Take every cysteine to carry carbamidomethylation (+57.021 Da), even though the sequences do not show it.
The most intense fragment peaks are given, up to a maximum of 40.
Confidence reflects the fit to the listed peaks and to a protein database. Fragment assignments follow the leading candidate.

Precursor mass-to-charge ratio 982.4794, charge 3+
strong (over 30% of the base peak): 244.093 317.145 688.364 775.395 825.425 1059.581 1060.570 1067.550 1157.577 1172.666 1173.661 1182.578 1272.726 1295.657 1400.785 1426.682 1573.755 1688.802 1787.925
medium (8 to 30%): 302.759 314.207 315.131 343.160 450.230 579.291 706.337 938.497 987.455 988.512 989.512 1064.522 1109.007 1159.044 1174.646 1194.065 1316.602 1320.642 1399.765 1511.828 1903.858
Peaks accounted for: 314.21 [b3]; 315.13 [int NEA]; 317.15 [int SSAA]; 343.16 [int VNE]; 688.36 [y6]; 825.43 [y7]; 938.50 [y8]; 987.46 [y17²⁺]; 1067.55 [y9]; 1109.01 [y19²⁺]; 1182.58 [y10]; 1194.07 [y21²⁺]; 1295.66 [y11]; 1316.60 [y24²⁺]; 1426.68 [y12]; 1573.76 [y13]; 1688.80 [y14]
Possible identities:
1) SIISSAAVNEADVDFMLDEIHRLGDDL, secure, 99%
PTMs: none; Molecular formula: C126H201N33O46S; Monoisotopic mass: 2944.4124 Da; Bonds covered: 13 of 26; Source protein: Glutamate decarboxylase (Gad1, P20228); Protein positions: 484-510; Protein's organism: Drosophila melanogaster; Precursor neutral mass: 2944.416 Da; Order not shown by the fragments: S1-I3, S4-A6, A7-V8, N9-E10, A11-V13, R22-L27

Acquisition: The analysed material came from Drosophila melanogaster. Sample conditions: material: flight muscle. Proteins were digested with trypsin. Instrument and fragmentation method: Q Exactive HF, HCD.